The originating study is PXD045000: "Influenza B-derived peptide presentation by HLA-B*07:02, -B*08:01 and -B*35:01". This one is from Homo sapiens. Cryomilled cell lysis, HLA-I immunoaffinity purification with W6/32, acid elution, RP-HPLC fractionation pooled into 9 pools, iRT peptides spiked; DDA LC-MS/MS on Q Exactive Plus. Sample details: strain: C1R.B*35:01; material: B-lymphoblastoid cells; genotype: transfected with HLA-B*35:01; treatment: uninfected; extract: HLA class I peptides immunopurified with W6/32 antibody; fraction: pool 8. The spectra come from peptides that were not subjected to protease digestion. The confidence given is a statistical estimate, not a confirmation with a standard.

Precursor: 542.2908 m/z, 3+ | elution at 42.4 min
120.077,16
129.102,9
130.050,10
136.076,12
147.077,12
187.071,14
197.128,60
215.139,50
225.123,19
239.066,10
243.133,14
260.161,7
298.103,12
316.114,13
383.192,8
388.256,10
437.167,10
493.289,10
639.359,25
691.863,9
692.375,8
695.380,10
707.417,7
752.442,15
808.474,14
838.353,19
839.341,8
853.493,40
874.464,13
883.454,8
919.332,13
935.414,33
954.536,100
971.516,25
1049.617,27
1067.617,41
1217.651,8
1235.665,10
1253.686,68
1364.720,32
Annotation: 147.077: y1, 260.161: y2, 388.256: y3, 639.359: y5, 752.442: y6, 853.493: y7, 954.536: y8, 1067.617: y9, 1253.686: y11, 691.863: y12++, 243.133: b2, 130.050: y1-NH3, 1049.617: y9-H2O, 1235.665: y11-H2O, 1364.720: y12-H2O, 225.123: b2-H2O, 215.139: a2, 187.071: internal EG, 298.103: internal EGE-H2O, 316.114: internal EGE, 493.289: internal LNHK
Possible sequences: {"ELEGEITTLNHKLQ": 0.99}
Mass error: +2.3 ppm
Bonds covered: 10 of 13
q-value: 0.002
Protein match: Bone marrow stromal antigen 2 (BST2, Q10589)
Residues: 115-128
Measured neutral mass: 1623.851 Da
Residues the ladder does not order: E1-L2, G4-E5, N10-H11